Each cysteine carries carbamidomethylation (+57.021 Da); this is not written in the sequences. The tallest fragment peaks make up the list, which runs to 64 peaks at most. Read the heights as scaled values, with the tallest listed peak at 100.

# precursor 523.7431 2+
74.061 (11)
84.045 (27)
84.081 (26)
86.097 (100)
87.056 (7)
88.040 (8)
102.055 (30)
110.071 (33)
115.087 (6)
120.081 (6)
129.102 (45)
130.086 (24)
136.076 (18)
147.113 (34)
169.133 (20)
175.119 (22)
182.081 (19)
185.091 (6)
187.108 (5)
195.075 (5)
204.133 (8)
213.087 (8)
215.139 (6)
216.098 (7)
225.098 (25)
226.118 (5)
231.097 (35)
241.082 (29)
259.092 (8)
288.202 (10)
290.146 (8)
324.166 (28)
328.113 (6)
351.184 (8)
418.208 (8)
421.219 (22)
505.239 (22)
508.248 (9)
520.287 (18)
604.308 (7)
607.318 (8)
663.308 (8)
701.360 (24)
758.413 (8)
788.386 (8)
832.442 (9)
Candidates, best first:
- EESPVSHVY, probability 0.99
PTMs: none
Calculated mass: 1045.4716 Da
Precursor mass error: +0.0 ppm
Matched intensity: 44%
Bonds covered: 6 of 8
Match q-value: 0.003
Measured neutral mass: 1045.472 Da
Order not shown by the fragments: H7-V8
Peaks accounted for:
imm. E-H2O 84.05
a1 102.06
imm. H 110.07
imm. Y 136.08
y1 182.08
a2 231.10
b2-H2O 241.08
b2 259.09
internal-VSH 324.17
b3-H2O 328.11
y6++ 351.18
y3 418.21
internal-PVSH 421.22
y4 505.24
internal-PVSHV 520.29
y5 604.31
y6 701.36
y7 788.39

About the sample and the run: The proteins had been digested by trypsin. Recorded on Q Exactive Plus.